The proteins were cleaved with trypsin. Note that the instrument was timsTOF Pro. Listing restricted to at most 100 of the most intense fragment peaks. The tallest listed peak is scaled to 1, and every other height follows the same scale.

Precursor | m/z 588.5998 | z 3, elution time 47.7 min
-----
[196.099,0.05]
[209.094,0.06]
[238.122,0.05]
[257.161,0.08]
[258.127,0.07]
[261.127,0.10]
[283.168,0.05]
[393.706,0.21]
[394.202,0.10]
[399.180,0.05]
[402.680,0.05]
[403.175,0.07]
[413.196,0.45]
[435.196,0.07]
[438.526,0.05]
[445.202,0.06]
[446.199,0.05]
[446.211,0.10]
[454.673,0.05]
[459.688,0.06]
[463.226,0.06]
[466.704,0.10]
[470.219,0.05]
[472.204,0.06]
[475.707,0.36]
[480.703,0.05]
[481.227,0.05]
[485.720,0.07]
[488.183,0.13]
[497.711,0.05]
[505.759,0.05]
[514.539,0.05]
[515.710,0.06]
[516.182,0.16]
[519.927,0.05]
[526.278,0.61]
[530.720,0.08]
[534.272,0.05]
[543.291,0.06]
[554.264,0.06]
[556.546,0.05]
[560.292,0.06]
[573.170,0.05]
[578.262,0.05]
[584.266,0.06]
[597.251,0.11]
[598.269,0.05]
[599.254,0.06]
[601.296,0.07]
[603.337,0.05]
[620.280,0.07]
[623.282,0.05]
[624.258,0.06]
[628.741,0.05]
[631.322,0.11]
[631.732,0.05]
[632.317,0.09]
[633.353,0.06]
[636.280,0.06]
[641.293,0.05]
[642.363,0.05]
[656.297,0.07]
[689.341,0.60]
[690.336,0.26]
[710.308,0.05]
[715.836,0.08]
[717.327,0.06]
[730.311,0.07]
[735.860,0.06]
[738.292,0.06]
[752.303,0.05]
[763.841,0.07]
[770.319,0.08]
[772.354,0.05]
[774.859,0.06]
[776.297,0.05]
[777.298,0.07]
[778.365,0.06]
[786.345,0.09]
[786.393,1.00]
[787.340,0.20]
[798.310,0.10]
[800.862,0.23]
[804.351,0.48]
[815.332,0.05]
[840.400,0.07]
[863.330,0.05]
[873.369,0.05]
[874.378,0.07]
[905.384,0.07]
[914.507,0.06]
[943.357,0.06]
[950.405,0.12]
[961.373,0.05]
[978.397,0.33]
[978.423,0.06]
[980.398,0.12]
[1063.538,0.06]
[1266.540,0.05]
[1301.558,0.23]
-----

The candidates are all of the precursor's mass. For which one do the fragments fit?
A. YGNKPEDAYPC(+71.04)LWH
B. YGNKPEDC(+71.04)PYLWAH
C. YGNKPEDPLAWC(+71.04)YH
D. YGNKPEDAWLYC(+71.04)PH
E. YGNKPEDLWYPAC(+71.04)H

B
b and y ions that find a matching peak: 8 for A, 12 for B, 7 for C, 8 for D and 7 for E.

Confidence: almost certain
Peaks accounted for: 393.706 y6++, 402.680 b7++, 413.196 y3, 446.199 b4-NH3, 463.226 b4, 480.703 b8-H2O++, 526.278 y4, 534.272 int(YLWA), 631.322 int(PYLWA), 689.341 y5, 763.841 y12-NH3++, 772.354 y12++, 776.297 int(PEDC(+71.04)PY), 786.345 b7-H2O, 786.393 y6, 800.862 y13++, 804.351 b7, 950.405 a8, 961.373 b8-NH3, 978.397 b8, 1301.558 y10